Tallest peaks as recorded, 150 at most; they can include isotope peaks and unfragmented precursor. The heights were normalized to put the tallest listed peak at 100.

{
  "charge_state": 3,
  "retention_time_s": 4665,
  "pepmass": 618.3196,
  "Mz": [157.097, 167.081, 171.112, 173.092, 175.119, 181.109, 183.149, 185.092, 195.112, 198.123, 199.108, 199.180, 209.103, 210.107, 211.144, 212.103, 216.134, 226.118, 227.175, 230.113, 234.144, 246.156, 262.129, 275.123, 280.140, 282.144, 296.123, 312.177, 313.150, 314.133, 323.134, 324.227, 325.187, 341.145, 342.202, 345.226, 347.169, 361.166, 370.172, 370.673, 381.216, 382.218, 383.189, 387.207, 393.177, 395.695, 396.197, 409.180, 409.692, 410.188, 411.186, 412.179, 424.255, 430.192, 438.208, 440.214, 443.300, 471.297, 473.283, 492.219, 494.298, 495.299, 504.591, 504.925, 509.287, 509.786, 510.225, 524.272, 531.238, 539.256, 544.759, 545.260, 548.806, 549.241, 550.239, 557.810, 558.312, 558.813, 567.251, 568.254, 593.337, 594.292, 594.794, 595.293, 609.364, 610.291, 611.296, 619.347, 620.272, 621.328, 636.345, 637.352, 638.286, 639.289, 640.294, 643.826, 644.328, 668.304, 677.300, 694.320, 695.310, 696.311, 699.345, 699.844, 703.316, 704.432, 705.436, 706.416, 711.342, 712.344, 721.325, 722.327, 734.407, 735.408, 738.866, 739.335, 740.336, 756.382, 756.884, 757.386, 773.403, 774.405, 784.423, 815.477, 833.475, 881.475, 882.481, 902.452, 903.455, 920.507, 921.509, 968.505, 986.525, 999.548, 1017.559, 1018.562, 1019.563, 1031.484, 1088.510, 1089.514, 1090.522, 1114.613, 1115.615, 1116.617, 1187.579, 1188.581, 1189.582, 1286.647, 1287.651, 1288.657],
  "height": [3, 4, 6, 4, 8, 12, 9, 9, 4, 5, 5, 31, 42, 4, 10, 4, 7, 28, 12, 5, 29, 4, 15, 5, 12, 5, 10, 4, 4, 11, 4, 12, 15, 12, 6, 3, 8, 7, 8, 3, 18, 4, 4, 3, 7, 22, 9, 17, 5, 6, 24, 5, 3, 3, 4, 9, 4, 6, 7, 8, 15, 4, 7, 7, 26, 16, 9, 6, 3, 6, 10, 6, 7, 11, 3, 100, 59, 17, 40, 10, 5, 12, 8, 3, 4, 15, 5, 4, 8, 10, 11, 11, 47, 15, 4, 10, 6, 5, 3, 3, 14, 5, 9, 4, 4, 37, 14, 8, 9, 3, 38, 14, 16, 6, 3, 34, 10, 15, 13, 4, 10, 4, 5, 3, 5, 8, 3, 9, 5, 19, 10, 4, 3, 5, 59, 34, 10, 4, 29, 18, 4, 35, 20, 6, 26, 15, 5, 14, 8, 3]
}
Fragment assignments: 157.097 PS-CO internal, 167.081 PS-H2O internal, 171.112 TP-CO internal, 173.092 AT internal, 181.109 a2, 183.149 PI-CO internal, 185.092 PS internal, 195.112 PP internal, 199.108 TP internal, 209.103 b2, 210.107 b2 M+1, 211.144 PI internal, 212.103 TGA-H2O internal, 216.134 y2-H2O, 230.113 TGA internal, 234.144 y2, 262.129 b3-H2O, 275.123 b6-H2O++, 280.140 b3, 282.144 PPS internal, 296.123 PSE-H2O internal, 314.133 PSE internal, 324.227 PIL internal, 361.166 b8-H2O++, 370.172 b8++, 370.673 b8++ M+1, 381.216 y3, 382.218 y3 M+1, 383.189 TPPS internal, 409.180 b4, 409.692 b9-H2O++, 410.188 b4 M+1, 411.186 PPSE internal, 471.297 PILF internal, 492.219 b5-H2O, 494.298 y4, 495.299 y4 M+1, 509.287 y9++, 509.786 y9++ M+1, 510.225 b5, 524.272 PSEPI internal, 539.256 a6, 548.806 y10-H2O++, 549.241 b6-H2O, 550.239 b6-H2O M+1, 557.810 y10++, 558.312 y10++ M+1, 558.813 y10++ M+2, 567.251 b6, 568.254 b6 M+1, 610.291 a7, 611.296 a7 M+1, 620.272 b7-H2O, 621.328 PPSEPI internal, 637.352 PSEPIL internal, 638.286 b7, 639.289 b7 M+1, 640.294 b7 M+2, 704.432 y6, 705.436 y6 M+1, 711.342 a8, 712.344 a8 M+1, 721.325 b8-H2O, 722.327 b8-H2O M+1, 739.335 b8, 740.336 b8 M+1, 833.475 y7, 920.507 y8, 921.509 y8 M+1, 999.548 y9-H2O, 1017.559 y9, 1018.562 y9 M+1, 1019.563 y9 M+2, 1114.613 y10, 1115.615 y10 M+1, 1116.617 y10 M+2
Rank 1: HAAETGATPPSEPILFSK
Estimated confidence: almost certain
Elemental formula: C83H129N21O27
Calculated monoisotopic mass: 1851.9367 Da
Share of listed intensity explained: 65%
Bonds covered: 14 of 17
Protein match: Fumarylacetoacetate hydrolase family protein (SPO2435, Q5LQQ3)
Likely interfering peptide: ILDPQVVGEEHYQVAR, charge 3, m/z 618.32; its peaks: 175.119 y1, 227.175 b2, 246.156 y2, 342.202 b3, 345.226 y3, 473.283 y4, 636.345 y5, 773.403 y6, 902.452 y7, 1031.484 y8, 1088.510 y9, 1187.579 y10, 1286.647 y11

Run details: The study's record names Alteromonas macleodii and Ruegeria pomeroyi DSS-3. Sample conditions: strain: DSS-3; material: cells; medium: acetate. Proteolytic enzyme: trypsin. Data were collected on Orbitrap Fusion.